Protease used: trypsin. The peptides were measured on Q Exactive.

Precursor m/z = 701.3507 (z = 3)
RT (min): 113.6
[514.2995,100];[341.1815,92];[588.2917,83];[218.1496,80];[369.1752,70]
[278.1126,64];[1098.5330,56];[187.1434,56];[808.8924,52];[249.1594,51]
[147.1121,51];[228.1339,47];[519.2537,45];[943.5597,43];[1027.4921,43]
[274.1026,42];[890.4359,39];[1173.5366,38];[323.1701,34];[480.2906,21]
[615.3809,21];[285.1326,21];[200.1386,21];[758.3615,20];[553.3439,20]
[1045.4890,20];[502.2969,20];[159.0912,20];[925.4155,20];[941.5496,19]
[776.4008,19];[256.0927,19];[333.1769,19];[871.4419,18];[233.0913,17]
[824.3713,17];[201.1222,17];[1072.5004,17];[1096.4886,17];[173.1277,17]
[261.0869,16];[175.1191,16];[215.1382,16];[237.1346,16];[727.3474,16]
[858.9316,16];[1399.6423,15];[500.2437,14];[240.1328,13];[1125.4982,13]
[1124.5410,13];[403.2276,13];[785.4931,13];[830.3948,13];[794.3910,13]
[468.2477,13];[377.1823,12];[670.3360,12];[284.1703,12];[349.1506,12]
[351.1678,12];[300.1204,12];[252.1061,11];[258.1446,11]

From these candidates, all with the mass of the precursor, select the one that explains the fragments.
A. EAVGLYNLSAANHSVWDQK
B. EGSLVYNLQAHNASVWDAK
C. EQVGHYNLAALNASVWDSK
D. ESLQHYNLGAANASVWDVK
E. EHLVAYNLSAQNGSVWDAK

Answer: B
Tally of matched b and y ions: 1 for A, 11 for B, 2 for C, 2 for D and 5 for E.

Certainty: 99%
Peaks accounted for: [(147.11, "y1+"), (159.09, "W immonium"), (200.14, "y2-H2O+"), (201.12, "y2-NH3+"), (218.15, "y2+"), (240.13, "internal GSL-H2O"), (256.09, "b3-H2O+"), (258.14, "internal GSL"), (274.10, "b3+"), (333.18, "y3+"), (369.18, "b4-H2O+"), (377.18, "internal VYN"), (468.25, "b5-H2O+"), (519.25, "y4+"), (670.34, "y12++"), (776.40, "y7+"), (808.89, "y14++"), (890.44, "y8+"), (1027.49, "y9+"), (1098.53, "y10+")]